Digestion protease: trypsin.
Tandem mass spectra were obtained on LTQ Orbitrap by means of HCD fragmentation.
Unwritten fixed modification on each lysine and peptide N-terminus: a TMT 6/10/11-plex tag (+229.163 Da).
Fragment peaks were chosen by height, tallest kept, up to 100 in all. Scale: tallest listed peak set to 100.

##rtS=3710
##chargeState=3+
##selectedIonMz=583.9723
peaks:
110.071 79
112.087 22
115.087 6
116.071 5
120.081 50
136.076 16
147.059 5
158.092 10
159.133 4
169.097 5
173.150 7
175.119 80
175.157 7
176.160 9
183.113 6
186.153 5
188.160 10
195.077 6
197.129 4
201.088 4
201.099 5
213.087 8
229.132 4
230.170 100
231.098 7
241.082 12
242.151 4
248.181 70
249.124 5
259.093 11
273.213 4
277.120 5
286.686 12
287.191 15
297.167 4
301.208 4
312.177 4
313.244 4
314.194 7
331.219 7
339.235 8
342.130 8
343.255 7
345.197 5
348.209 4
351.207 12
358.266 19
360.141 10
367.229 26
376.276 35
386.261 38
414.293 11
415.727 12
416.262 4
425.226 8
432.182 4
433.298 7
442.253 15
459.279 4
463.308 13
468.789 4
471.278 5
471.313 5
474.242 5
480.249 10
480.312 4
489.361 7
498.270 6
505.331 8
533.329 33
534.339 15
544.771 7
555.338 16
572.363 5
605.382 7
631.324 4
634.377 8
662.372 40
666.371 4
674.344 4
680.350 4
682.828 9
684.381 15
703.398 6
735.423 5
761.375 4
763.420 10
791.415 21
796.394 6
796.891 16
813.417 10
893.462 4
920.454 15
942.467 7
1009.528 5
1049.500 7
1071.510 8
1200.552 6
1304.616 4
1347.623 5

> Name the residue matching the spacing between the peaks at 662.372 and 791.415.
Gap 129.043: glutamate (E), residue mass 129.043.

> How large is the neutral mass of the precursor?
Using (m/z − 1.00728) × 3, the mass is 1748.895 Da.

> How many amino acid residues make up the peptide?
Peptide length = 12 residues.

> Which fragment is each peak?
175.12 = y1 +R; 331.22 = y2 +R; 459.28 = y3 +Q; 572.36 = y4 +L; 286.69 = y4 2+; 351.21 = y5 2+ +E; 415.73 = y6 2+ +E; 480.25 = y7 2+ +E; 544.77 = y8 2+ +E; 682.83 = y10 2+ +FE; 287.19 = b1 +G; 386.26 = b2 +V; 533.33 = b3 +F; 662.37 = b4 +E; 791.42 = b5 +E; 920.45 = b6 +E; 1049.50 = b7 +E; 158.09 = y1-NH3; 314.19 = y2-NH3; 442.25 = y3-NH3; 555.34 = y4-NH3; 684.38 = y5-NH3; 813.42 = y6-NH3; 942.47 = y7-NH3; 1071.51 = y8-NH3; 1200.55 = y9-NH3; 1347.62 = y10-NH3; 358.27 = a2; 505.33 = a3; 634.38 = a4; 763.42 = a5; 231.10 = internal EE-CO; 241.08 = internal EE-H2O; 242.15 = internal LQ; 249.12 = internal FE-CO; 259.09 = internal EE; 277.12 = internal FE; 112.09 = R-NH3 immonium; 120.08 = F immonium; 230.17 = cleaved tag

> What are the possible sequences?
GVFEEEEELQRR
Certainty: 99%

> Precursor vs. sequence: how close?
Error +3.1 ppm vs. calculated m/z 583.9705.